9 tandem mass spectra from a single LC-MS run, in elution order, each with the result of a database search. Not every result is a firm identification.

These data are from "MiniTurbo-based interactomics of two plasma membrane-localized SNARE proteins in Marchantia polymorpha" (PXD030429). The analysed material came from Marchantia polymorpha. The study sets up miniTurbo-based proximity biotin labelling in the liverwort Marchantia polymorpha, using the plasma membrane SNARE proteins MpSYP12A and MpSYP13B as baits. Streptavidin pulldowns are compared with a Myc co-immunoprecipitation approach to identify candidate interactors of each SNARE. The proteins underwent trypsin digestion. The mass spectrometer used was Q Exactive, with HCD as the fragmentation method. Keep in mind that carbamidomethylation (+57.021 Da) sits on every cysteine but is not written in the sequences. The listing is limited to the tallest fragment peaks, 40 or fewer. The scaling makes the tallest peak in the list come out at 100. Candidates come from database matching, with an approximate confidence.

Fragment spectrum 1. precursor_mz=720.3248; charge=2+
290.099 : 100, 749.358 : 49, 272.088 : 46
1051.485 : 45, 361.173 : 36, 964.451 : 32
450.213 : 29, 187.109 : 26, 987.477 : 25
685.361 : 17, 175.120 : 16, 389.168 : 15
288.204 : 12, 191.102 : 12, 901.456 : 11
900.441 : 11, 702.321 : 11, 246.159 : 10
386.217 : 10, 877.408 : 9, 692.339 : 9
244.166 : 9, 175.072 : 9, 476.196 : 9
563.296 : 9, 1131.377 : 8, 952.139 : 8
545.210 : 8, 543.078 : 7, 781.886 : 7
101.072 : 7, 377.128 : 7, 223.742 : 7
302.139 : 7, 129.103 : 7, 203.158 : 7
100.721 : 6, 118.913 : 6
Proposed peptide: SSDVSSQGEIGM(+15.99)AR (confident, 99%)
Modifications: oxidation on M12
Error: -0.5 ppm
Marked peaks:
101.07  imm Q
175.07  b2
175.12  y1
187.11  internal VS
246.16  y2
272.09  b3-H2O
290.10  b3
361.17  a4
386.22  y4-CH4SO
389.17  b4
450.21  y4
476.20  b5
563.30  y5
685.36  y7-CH4SO
692.34  y6
749.36  y7
964.45  y9
1051.49  y10

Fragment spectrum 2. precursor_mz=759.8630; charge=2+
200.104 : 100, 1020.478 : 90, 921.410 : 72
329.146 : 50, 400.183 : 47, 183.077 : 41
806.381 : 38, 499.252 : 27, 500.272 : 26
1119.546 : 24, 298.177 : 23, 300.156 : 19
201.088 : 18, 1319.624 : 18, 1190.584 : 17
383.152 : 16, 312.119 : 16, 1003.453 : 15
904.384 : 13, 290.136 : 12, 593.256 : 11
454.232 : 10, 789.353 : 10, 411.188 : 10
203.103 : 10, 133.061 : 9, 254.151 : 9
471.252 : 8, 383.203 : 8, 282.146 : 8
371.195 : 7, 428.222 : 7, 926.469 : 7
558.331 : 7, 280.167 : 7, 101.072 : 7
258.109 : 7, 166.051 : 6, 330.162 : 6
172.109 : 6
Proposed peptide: unknown

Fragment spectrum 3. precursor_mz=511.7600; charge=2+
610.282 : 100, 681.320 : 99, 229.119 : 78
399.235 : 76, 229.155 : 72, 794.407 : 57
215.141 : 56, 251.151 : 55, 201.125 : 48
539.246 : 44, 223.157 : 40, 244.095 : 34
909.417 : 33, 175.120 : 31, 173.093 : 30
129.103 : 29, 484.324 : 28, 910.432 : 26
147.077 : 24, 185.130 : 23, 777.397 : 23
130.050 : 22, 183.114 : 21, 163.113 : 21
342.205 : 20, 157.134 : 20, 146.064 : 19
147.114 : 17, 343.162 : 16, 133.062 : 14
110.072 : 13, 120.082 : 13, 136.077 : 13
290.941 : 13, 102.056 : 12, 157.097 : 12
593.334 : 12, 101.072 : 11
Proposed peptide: not identified

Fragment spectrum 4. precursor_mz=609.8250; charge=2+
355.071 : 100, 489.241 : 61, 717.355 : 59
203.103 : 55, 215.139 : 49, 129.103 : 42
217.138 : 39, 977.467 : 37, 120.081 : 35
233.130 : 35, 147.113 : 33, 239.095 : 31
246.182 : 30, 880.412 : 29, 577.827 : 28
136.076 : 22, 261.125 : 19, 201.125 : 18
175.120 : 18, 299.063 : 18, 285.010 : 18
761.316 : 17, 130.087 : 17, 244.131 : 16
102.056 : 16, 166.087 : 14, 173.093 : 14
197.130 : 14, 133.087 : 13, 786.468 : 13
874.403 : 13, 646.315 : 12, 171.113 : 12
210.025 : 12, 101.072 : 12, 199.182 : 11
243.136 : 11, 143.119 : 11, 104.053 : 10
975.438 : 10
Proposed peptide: (+42.01)-M(+15.99)DKVNDLVVK (leaning, 75%); or none of these (doubtful, 25%)
Marked peaks:
104.05  imm M
129.10  y1-H2O
130.09  y1-NH3
147.11  y1
246.18  y2
577.83  precursor-CH4SO++
761.32  b6
786.47  y7
874.40  b7

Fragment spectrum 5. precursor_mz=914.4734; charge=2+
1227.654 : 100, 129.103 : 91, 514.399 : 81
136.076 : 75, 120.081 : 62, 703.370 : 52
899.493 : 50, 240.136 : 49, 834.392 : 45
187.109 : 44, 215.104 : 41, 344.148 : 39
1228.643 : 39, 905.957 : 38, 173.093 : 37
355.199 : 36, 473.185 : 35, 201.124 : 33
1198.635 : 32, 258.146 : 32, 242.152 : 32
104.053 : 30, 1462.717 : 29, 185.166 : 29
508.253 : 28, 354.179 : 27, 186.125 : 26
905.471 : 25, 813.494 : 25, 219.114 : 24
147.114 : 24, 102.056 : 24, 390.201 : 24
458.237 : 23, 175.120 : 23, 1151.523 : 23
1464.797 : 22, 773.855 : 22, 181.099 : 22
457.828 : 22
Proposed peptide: DVEEKPESTPVKVADGK (fairly confident, 90%)
Modifications: none
Error: +3.3 ppm
Marked peaks:
102.06  imm E
129.10  y1-H2O
147.11  y1
186.13  y2-H2O
187.11  a2
215.10  b2
344.15  b3
355.20  internal EKP
390.20  y4
473.19  b4
813.49  y8
905.47  precursor-H2O++
905.96  precursor-NH3++
1227.65  y12

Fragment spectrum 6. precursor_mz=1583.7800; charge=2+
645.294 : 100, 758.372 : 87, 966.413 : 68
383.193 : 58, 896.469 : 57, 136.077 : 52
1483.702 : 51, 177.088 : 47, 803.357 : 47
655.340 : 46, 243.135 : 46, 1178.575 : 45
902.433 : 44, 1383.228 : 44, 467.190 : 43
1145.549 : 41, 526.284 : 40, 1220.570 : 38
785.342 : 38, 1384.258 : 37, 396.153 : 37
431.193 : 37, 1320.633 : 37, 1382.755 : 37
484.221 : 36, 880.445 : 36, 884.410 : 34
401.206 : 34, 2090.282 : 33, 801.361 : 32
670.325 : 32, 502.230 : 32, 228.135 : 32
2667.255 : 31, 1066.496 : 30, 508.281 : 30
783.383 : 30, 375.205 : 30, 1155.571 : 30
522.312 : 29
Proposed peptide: no reliable match

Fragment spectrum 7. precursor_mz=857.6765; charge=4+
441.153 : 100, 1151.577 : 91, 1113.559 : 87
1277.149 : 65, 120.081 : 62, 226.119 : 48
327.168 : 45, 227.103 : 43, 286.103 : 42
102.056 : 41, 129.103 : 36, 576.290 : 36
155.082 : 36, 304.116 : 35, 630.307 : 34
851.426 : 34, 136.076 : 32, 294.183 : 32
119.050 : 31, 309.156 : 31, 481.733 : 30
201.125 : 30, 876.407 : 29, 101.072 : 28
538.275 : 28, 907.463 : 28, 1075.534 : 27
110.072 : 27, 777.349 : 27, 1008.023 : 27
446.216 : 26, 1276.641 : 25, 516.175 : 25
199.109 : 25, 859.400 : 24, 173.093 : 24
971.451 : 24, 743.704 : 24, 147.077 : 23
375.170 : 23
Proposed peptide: SSEVNIM(+15.99)VPGATPEADLVEHALPEQFLNEFK (fairly confident, 90%)
Modifications: oxidation on M7
Error: +3.4 ppm
Marked peaks:
101.07  imm Q
102.06  imm E
110.07  imm H
120.08  imm F
129.10  y1-H2O
147.08  a2
155.08  internal PG
173.09  internal AT
199.11  internal TP
226.12  internal PGA
227.10  internal PE
286.10  b3-H2O
294.18  y2
304.12  b3
327.17  internal PGAT
375.17  internal NIM(+15.99)
576.29  y9++
630.31  b6
777.35  b7
851.43  y23+++
859.40  b8-NH3
876.41  b8
907.46  y15++
1113.56  y19++
1151.58  y9
1276.64  y23++
1277.15  y23++ M+1

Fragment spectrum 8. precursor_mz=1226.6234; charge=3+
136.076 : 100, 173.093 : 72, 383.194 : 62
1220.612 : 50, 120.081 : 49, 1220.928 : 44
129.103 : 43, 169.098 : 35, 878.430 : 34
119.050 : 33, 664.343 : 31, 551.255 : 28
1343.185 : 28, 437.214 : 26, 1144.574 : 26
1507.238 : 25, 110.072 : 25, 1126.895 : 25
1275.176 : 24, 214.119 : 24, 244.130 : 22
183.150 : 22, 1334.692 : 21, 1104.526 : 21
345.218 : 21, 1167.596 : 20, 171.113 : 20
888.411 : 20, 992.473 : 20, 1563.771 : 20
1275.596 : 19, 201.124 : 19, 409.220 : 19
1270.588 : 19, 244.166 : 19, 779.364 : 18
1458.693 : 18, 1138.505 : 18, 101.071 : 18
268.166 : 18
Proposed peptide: no peptide assigned

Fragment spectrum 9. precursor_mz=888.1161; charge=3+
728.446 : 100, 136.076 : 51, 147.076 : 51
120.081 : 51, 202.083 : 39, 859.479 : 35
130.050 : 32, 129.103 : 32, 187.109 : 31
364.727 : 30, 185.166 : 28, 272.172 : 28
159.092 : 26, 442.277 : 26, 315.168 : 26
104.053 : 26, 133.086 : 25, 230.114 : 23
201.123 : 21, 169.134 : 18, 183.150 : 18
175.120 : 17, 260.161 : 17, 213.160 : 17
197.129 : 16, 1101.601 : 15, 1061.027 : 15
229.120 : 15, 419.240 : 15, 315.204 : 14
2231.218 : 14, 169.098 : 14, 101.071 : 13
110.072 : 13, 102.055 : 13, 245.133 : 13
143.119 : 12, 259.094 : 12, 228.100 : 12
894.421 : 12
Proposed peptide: SNIADSGTVIANGTMEELMPVLFPR (fairly confident, 90%)
Modifications: none
Error: +4.6 ppm
Marked peaks:
102.06  imm E
104.05  imm M
120.08  imm F
175.12  y1
202.08  b2
272.17  y2
315.17  b3
364.73  y6++
419.24  y3
728.45  y6
859.48  y7
1101.60  y9